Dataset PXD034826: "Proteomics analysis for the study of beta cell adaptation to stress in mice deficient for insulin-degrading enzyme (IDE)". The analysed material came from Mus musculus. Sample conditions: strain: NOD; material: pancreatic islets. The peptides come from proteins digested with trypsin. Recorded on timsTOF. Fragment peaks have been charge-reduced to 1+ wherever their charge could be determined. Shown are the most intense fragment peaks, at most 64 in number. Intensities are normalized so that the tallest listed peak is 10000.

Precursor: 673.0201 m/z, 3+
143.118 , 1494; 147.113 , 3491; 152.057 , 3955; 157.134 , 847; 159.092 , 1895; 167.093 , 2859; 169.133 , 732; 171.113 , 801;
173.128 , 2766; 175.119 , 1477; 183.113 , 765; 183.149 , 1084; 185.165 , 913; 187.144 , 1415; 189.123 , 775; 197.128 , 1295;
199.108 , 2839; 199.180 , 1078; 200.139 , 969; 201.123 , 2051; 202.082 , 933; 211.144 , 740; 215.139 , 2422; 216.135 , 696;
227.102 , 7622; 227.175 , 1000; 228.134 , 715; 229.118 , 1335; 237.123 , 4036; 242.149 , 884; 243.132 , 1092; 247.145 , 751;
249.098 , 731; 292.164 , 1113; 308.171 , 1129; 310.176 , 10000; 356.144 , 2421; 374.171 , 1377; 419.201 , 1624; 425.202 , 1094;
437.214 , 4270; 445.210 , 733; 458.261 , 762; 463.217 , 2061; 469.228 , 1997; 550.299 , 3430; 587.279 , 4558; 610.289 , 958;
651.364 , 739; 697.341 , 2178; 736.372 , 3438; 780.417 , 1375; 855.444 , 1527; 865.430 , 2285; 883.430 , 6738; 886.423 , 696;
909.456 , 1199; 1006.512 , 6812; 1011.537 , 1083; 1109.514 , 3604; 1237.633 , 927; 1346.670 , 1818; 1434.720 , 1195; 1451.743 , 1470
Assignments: [(147.113, "y1"), (159.092, "W immonium"), (199.108, "int(PE-CO)"), (199.180, "int(LI-CO)"), (201.123, "int(ID-CO)"), (215.139, "a2"), (227.102, "int(PE)"), (227.175, "int(LI)"), (229.118, "int(ID)"), (243.132, "b2"), (292.164, "y2-H2O"), (308.171, "int(IH(cam))"), (310.176, "y2"), (356.144, "int(PEE)"), (419.201, "b3-H2O"), (425.202, "y3"), (437.214, "b3"), (469.228, "int(PEEL)"), (550.299, "b4"), (651.364, "y5"), (697.341, "int(PEELID)"), (736.372, "b5"), (780.417, "y6"), (855.444, "a6"), (865.430, "b6-H2O"), (883.430, "b6"), (909.456, "y7"), (1006.512, "y8"), (1011.537, "b7"), (1237.633, "b9")]
Call: EIH(cam)LWFKPEELIDYK (toss-up); (cam)-EIHLWFKPEELIDYK (long shot)
These differ only in where the modification sits.
Neutral mass: 2016.038 Da